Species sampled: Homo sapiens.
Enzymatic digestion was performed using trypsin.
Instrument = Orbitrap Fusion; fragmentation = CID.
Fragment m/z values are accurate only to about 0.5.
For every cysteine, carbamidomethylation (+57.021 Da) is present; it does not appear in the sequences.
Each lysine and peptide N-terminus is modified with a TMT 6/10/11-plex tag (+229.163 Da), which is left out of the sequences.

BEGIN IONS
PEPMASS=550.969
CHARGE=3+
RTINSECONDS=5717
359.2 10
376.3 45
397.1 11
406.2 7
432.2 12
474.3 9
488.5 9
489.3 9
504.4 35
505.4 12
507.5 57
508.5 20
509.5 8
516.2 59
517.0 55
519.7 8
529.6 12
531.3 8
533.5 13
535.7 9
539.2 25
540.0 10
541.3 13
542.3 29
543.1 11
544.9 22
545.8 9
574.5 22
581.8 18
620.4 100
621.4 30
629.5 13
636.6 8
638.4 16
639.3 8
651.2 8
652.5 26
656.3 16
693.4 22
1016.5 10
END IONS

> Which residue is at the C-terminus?
The residue is lysine (K).

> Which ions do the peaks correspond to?
376.3: y1, 504.4: y2, 505.4: y2 13C, 507.5: b2 or y7-H2O^2+, 516.2: y7^2+, 574.5: b8^2+, 620.4: b3, 621.4: b3 13C, 629.5: b9-H2O^2+, 638.4: b9^2+, 1016.5: b7

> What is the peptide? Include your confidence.
NYIPPSDMQK 0.99

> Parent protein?
Nectin-3 (NECTIN3, Q9NQS3), residues 442 to 451.

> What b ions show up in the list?
b3, b7, b8 and b9.

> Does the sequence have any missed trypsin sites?
No, none.

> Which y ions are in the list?
y1, y2 and y7.